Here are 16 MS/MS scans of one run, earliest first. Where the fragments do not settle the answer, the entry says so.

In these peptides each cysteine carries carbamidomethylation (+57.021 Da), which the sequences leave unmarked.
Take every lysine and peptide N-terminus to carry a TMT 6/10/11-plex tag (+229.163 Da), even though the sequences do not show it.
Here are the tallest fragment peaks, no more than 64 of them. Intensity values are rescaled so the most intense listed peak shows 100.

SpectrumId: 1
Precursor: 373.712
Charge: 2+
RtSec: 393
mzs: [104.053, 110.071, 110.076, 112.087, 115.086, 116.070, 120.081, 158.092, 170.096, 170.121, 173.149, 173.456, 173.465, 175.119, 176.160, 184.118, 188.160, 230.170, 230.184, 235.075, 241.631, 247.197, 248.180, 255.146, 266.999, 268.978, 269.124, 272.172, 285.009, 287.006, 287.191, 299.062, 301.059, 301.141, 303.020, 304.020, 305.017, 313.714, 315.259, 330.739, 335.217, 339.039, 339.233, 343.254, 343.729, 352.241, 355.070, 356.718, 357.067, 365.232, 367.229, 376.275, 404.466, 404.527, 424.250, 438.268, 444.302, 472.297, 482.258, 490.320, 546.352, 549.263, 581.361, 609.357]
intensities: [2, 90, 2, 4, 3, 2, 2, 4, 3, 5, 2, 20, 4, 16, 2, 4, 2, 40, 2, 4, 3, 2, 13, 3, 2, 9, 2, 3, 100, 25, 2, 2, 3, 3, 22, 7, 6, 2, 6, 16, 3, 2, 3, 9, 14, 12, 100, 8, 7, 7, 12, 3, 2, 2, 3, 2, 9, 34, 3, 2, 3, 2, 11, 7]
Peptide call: none found

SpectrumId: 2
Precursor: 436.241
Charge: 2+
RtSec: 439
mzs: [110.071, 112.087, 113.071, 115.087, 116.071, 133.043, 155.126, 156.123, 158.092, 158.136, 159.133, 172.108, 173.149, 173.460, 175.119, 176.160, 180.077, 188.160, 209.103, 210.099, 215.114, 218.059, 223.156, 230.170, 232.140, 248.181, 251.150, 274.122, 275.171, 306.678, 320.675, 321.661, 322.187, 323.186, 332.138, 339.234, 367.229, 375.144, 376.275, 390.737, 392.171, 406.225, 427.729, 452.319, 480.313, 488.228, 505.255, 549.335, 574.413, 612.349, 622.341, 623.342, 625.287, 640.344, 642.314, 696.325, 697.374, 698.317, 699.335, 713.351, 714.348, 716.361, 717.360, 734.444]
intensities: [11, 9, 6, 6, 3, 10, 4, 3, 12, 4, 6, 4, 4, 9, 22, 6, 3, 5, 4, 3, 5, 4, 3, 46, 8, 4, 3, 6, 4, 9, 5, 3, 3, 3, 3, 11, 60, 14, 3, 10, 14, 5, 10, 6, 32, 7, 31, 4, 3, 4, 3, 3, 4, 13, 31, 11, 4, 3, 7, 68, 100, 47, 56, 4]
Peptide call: no confident match

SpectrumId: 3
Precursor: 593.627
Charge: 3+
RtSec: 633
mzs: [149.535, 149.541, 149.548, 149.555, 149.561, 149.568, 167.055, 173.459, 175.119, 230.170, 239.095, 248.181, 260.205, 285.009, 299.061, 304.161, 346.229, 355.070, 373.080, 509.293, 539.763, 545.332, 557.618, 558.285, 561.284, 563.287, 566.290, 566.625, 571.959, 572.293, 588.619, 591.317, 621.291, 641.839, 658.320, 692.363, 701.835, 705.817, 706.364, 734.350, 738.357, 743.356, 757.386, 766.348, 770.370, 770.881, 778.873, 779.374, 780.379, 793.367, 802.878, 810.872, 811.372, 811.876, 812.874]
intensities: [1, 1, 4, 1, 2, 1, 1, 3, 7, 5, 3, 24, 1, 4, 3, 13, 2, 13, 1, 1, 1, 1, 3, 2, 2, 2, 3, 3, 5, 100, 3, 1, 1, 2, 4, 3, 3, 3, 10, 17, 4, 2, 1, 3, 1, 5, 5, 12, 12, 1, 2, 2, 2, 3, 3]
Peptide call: M(ox)SEHVTRSQSSER
Estimated confidence: very low, 30%
Peak assignments: 175.119 y1, 230.170 whole tag, 304.161 y2, 572.293 prec-CH4SO+++, 658.320 y11++, 701.835 y12++, 738.357 b11++, 802.878 b12++

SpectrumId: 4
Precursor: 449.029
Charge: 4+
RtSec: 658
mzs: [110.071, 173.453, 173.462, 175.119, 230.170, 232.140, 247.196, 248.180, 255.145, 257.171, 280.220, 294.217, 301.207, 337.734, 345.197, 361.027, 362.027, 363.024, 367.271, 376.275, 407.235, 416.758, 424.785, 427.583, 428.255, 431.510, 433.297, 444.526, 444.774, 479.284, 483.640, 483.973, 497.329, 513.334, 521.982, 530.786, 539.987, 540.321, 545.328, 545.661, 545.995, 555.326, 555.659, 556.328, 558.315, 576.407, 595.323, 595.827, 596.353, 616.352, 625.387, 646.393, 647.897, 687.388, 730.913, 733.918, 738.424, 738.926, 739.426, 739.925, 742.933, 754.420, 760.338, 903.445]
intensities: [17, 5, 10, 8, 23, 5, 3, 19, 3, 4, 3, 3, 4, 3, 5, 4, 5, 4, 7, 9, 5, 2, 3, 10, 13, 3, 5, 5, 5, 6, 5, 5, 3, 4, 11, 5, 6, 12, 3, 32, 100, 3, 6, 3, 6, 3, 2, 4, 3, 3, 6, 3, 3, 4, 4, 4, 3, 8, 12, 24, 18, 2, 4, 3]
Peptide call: DKNEDKK
Estimated confidence: medium, 65%
Peak assignments: 230.170 whole tag, 345.197 b1, 367.271 y2++, 376.275 y1, 424.785 y3++, 444.526 prec-H2O++++, 444.774 prec-NH3++++, 483.640 y6+++, 483.973 y6+++ M+1, 530.786 b5++

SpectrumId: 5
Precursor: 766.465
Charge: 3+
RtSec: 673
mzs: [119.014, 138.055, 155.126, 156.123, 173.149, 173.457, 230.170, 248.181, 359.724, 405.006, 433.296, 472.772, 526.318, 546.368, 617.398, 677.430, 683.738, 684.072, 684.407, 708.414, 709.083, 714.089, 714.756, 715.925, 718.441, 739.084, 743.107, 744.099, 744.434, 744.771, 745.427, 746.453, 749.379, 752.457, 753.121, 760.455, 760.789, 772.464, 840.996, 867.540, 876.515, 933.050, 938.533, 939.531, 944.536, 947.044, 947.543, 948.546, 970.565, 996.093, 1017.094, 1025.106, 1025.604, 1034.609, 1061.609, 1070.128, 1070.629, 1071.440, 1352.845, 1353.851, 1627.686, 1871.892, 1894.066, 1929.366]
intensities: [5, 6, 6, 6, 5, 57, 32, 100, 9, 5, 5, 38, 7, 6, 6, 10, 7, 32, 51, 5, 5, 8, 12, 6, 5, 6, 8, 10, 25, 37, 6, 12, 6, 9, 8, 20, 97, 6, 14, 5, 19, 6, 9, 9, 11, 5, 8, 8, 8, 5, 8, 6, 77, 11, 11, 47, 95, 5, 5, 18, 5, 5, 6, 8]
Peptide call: no confident match

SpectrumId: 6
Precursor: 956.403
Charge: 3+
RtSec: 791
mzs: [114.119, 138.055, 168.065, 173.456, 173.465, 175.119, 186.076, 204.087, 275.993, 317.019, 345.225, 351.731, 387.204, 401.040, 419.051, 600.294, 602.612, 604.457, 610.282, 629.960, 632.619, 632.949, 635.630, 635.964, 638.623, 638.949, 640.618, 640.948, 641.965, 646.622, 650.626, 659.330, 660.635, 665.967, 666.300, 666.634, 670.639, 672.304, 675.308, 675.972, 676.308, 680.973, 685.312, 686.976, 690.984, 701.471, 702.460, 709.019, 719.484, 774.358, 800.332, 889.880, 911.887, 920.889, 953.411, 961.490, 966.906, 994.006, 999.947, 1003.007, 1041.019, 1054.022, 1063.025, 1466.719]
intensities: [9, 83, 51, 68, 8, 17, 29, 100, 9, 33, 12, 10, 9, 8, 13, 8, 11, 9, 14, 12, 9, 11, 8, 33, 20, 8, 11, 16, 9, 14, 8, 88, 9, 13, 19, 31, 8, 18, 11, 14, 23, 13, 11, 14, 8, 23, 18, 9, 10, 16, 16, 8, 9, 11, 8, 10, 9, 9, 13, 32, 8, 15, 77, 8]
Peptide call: no peptide assigned

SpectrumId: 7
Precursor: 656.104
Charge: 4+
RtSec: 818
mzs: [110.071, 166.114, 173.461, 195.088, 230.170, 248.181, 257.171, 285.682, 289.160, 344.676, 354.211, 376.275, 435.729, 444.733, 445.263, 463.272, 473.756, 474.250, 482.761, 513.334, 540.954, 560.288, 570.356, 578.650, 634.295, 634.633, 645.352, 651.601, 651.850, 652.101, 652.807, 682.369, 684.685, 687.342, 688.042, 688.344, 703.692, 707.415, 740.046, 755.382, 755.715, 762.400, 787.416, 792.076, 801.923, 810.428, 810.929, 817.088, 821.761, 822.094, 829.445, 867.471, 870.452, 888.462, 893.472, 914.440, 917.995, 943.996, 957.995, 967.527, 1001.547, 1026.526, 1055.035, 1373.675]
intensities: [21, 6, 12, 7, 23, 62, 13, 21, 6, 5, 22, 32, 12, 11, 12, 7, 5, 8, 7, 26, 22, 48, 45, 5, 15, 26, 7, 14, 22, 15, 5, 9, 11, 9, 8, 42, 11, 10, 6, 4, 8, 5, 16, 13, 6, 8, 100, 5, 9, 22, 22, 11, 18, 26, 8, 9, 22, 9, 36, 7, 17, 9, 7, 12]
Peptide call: no confident match

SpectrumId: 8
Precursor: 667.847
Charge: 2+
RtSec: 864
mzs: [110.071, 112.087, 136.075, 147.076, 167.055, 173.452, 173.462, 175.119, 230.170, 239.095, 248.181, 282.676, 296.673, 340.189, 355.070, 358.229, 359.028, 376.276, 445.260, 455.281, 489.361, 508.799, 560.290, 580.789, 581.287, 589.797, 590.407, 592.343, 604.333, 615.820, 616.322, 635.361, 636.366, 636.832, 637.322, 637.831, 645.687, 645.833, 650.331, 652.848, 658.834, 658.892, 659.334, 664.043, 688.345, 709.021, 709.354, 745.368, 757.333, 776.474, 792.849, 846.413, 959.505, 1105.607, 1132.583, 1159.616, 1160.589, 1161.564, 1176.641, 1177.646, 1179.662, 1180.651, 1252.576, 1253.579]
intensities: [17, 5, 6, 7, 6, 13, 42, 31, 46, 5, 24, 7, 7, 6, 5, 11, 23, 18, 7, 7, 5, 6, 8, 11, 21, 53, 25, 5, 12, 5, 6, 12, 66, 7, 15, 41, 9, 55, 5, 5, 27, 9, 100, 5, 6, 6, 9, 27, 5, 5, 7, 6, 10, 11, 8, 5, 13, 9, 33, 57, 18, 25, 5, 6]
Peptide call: none found

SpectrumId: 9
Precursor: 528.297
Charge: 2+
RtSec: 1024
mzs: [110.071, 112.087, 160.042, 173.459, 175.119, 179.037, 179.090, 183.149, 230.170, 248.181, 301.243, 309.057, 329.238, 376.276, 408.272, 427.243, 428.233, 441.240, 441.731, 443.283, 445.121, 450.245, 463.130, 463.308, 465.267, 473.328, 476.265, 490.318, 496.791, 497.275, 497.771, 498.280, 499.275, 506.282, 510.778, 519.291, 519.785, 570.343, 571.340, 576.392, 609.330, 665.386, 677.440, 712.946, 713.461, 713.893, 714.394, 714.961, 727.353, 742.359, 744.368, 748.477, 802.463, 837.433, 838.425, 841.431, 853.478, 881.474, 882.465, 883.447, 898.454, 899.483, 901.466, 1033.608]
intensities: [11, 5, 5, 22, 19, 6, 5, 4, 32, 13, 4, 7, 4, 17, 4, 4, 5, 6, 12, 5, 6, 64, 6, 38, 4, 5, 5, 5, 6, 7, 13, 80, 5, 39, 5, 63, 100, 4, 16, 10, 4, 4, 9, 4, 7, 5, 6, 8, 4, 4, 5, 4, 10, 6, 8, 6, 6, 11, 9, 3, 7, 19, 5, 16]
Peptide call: no confident match

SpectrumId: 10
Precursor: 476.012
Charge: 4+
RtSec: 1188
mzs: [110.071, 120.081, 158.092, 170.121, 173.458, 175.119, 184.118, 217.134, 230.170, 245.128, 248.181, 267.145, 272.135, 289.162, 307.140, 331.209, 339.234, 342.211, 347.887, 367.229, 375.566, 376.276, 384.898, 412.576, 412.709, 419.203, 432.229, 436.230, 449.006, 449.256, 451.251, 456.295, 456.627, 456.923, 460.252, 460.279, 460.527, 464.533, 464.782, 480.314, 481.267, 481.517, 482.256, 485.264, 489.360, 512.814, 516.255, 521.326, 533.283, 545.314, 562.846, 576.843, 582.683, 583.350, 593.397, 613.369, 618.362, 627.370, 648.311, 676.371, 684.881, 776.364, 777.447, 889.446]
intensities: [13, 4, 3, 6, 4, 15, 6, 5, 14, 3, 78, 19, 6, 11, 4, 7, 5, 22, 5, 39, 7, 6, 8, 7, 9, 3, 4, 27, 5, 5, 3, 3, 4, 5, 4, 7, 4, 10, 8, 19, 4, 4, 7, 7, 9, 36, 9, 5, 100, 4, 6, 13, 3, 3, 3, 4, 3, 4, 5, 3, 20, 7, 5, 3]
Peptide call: unknown

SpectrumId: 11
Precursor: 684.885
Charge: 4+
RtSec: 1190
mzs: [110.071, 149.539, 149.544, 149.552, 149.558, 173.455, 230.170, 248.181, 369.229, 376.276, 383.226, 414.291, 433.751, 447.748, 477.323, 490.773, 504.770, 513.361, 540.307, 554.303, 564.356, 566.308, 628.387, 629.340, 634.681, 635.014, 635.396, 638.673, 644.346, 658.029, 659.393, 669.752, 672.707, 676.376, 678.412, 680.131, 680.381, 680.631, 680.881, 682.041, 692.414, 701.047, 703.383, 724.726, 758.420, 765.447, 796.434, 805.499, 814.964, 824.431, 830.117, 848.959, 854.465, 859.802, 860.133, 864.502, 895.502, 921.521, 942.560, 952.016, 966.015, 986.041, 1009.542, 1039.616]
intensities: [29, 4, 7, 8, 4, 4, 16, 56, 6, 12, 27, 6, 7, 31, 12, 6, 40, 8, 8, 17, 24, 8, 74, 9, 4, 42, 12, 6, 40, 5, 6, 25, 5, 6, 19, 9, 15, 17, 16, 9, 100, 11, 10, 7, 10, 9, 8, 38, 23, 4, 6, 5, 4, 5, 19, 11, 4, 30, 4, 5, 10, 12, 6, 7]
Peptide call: none found

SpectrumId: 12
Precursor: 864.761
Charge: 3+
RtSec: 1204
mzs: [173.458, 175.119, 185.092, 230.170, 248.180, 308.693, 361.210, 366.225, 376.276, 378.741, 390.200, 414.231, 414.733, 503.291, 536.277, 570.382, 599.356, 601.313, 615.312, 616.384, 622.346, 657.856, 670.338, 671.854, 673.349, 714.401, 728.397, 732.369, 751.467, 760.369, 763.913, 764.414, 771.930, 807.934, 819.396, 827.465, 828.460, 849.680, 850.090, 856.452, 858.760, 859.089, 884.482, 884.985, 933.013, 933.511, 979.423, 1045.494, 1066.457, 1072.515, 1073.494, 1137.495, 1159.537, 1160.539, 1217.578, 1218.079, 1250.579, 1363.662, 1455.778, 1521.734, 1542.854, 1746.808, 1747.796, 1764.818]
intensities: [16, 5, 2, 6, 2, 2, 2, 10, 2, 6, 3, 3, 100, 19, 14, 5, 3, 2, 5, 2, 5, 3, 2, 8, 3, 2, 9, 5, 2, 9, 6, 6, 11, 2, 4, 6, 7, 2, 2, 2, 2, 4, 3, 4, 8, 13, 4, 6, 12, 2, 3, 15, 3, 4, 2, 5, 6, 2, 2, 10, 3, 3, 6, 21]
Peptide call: no peptide assigned

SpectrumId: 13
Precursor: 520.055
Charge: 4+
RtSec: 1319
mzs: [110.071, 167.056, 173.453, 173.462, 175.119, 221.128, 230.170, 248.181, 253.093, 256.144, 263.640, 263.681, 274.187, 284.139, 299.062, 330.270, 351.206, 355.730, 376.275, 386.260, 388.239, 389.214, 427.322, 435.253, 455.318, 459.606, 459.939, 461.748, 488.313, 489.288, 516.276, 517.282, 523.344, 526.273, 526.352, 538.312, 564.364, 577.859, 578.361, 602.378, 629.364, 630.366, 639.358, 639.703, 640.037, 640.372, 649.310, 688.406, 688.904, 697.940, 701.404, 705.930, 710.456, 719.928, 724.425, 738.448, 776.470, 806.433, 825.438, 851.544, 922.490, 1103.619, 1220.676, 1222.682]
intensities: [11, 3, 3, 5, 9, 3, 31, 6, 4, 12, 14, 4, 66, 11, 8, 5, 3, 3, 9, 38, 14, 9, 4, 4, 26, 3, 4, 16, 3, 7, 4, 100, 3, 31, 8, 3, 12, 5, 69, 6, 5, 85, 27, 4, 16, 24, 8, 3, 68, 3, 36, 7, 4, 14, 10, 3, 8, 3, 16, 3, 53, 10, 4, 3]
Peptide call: unassigned

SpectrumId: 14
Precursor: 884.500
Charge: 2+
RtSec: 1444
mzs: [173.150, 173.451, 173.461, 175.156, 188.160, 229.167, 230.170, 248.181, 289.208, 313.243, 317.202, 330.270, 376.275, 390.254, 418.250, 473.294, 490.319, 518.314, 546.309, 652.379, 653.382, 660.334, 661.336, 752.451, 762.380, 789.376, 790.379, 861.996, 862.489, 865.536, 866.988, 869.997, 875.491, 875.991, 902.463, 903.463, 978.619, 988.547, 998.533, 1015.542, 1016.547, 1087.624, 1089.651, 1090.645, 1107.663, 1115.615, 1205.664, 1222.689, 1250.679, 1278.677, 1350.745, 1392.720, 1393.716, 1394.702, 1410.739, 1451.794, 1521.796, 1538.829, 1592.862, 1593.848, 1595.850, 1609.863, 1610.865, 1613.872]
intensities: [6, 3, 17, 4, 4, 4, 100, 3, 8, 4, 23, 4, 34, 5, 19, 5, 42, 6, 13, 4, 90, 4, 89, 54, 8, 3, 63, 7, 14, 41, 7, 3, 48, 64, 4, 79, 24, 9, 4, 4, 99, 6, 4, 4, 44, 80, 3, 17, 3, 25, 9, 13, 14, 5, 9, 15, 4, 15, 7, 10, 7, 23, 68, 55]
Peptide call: unidentified

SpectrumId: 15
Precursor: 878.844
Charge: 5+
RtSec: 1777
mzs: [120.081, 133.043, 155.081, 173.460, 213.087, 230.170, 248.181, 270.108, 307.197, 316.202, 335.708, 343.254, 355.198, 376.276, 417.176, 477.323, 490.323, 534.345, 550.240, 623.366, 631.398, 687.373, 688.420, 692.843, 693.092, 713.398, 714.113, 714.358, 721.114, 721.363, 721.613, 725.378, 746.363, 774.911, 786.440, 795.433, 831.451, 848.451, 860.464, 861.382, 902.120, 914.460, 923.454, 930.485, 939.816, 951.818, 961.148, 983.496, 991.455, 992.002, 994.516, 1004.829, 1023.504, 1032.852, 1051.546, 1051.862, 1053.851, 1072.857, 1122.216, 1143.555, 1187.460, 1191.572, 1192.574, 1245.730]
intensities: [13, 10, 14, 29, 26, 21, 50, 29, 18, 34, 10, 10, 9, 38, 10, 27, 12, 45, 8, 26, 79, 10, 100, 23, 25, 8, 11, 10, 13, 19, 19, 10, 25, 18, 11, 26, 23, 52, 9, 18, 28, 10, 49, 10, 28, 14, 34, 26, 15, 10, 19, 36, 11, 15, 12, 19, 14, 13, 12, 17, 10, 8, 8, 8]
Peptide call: not identified

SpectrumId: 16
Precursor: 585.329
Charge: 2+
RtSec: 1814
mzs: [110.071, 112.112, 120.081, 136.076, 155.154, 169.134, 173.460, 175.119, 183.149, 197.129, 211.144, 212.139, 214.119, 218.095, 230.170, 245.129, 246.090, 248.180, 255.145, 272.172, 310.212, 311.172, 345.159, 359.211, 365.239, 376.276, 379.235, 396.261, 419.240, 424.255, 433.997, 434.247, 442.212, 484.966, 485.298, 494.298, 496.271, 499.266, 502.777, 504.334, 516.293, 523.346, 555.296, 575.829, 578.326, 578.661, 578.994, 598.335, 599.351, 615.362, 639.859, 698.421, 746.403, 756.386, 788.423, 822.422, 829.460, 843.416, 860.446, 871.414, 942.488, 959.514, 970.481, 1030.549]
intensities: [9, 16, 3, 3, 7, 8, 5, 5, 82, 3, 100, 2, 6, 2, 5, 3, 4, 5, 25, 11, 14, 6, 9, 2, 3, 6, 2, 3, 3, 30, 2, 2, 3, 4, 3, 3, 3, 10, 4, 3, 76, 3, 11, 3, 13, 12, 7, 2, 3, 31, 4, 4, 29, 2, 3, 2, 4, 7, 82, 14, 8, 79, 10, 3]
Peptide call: no reliable match

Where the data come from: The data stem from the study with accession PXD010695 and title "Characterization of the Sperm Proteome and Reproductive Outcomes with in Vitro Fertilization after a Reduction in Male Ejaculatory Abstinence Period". The sample is from Homo sapiens. Sample details: material: sperm from semen; clinical group: normal. Proteins were cut into peptides with trypsin. The measurements used Orbitrap Fusion as the mass spectrometer and HCD for fragmentation.